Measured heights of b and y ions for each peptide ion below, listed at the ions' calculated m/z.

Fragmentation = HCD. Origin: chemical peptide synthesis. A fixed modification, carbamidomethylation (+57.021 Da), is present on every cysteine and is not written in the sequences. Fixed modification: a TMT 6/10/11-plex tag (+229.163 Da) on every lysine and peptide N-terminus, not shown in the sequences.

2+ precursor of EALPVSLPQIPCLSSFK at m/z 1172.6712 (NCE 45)
359.213 72 b1
376.276 15 y1
430.250 100 b2
523.344 9 y2
543.334 68 b3
610.376 9 y3
640.387 8 b4
697.408 9 y4
739.455 11 b5
810.492 5 y5
826.487 11 b6
939.571 3 b7
970.523 3 y6
1067.576 19 y7
1180.660 2 y8
1405.771 1 y10

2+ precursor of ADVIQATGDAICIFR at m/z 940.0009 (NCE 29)
301.207 20 b1
416.234 100 b2
515.303 60 b3
628.387 60 b4
756.445 40 b5
779.423 100 y6
827.482 40 b6
928.530 20 b7
951.472 20 y8
1052.519 40 y9
1100.578 80 b9
1123.556 40 y10
1251.615 40 y11
1364.699 40 y12
1463.767 40 y13

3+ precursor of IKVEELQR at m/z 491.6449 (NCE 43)
175.119 100 y1
303.178 8 y2
343.254 18 b1
350.760 24 b2++
400.294 17 b3++
416.262 23 y3
464.815 42 b4++
529.337 38 b5++
545.304 12 y4
565.840 7 y7++
585.879 5 b6++
649.908 6 b7++
674.347 6 y5
928.623 1 b4
1057.666 1 b5

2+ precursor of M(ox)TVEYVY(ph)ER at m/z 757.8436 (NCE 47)
175.119 100 y1
304.162 16 y2
377.206 5 b1
478.253 5 b2
547.191 12 y3
577.322 2 b3
646.260 9 y4
706.364 8 b4
809.323 23 y5
869.428 3 b5
938.366 5 y6
1037.434 35 y7
1138.482 7 y8

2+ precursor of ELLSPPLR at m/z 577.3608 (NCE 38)
175.119 100 y1
288.203 2 y2
359.213 57 b1
472.297 42 b2
482.309 31 y4
569.341 23 y5
585.381 50 b3
672.413 88 b4
682.425 17 y6
769.466 3 b5
795.509 27 y7
866.518 1 b6
979.603 7 b7

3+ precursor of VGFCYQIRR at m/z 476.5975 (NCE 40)
166.114 1 y2++
175.119 89 y1
222.656 3 y3++
286.685 1 y4++
329.239 25 b1
331.220 4 y2
368.217 5 y5++
386.260 100 b2
444.304 5 y3
448.232 5 y6++
521.766 3 y7++
533.328 77 b3
550.277 17 y8++
572.363 4 y4
693.359 35 b4
735.426 4 y5
856.422 6 b5
895.457 3 y6
984.481 5 b6
1042.525 3 y7
1097.565 3 b7
1099.547 7 y8

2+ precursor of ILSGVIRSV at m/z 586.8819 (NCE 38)
118.086 5 y1
205.118 25 y2
343.254 88 b1
361.219 10 y3
456.338 32 b2
474.303 6 y4
484.826 73 b7++
528.342 18 b8++
543.370 14 b3
573.372 4 y5
600.392 59 b4
630.393 16 y6
699.460 100 b5
717.425 37 y7
812.544 28 b6
830.509 70 y8

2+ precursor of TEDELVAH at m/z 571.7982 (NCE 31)
156.077 98 y1
227.114 50 y2
326.182 5 y3
331.218 3 b1
439.266 1 y4
460.260 3 b2
568.309 2 y5
575.287 24 b3
704.330 57 b4
817.414 100 b5
916.482 79 b6
987.520 68 b7

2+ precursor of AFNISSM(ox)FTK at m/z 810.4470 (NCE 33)
301.207 88 b1
376.276 82 y1
448.276 58 b2
477.323 41 y2
562.319 100 b3
624.392 38 y3
675.403 64 b4
762.435 41 b5
771.427 10 y4
849.467 24 b6
858.459 12 y5
945.491 28 y6
996.502 6 b7
1058.575 5 y7
1143.571 5 b8
1172.618 8 y8
1244.618 4 b9
1319.687 7 y9

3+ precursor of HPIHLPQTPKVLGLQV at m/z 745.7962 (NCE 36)
246.145 8 y2
289.187 2 b3++
357.716 100 b4++
367.229 59 b1
414.258 29 b5++
462.784 3 b6++
464.282 8 b2
526.814 12 b7++
529.334 1 y5
541.860 1 y8++
577.366 75 b3
704.940 12 y11++
714.425 82 b4
761.482 1 y12++
804.493 5 b10++
827.509 57 b5
854.027 6 b11++
939.080 9 b13++
985.661 2 y7
995.622 5 b14++
1052.620 2 b7
1082.714 43 y8
1153.668 2 b8
1183.761 15 y9
1311.820 5 y10
1408.873 29 y11
1521.957 1 y12

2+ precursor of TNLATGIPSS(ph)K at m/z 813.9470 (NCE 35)
331.218 28 b1
376.276 59 y1
445.261 28 b2
558.345 45 b3
629.382 100 b4
727.359 9 y4
730.430 28 b5
787.451 84 b6
900.535 83 b7

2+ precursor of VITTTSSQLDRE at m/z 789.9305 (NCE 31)
148.060 1 y1
304.162 93 y2
329.239 100 b1
419.188 5 y3
442.323 51 b2
532.273 4 y4
543.370 19 b3
644.418 12 b4
660.331 2 y5
716.404 36 b11++
745.466 11 b5
747.363 6 y6
832.498 9 b6
834.395 8 y7
919.530 5 b7
935.443 8 y8
1036.491 11 y9
1047.588 7 b8
1137.538 22 y10
1160.672 5 b9
1250.622 31 y11
1275.699 14 b10

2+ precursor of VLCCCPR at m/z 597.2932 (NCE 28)
175.119 21 y1
272.172 24 y2
329.239 100 b1
432.202 7 y3
442.323 37 b2
592.233 16 y4
602.353 27 b3
752.264 29 y5
762.384 24 b4
865.348 88 y6
922.415 56 b5

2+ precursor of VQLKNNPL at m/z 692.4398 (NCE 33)
229.155 16 y2
329.239 22 b1
343.198 1 y3
457.297 14 b2
464.323 11 b4++
521.345 17 b5++
570.381 8 b3
578.366 100 b6++
626.893 13 b7++
814.498 7 y5
927.582 7 y6
1041.682 2 b5
1055.641 12 y7
1155.725 7 b6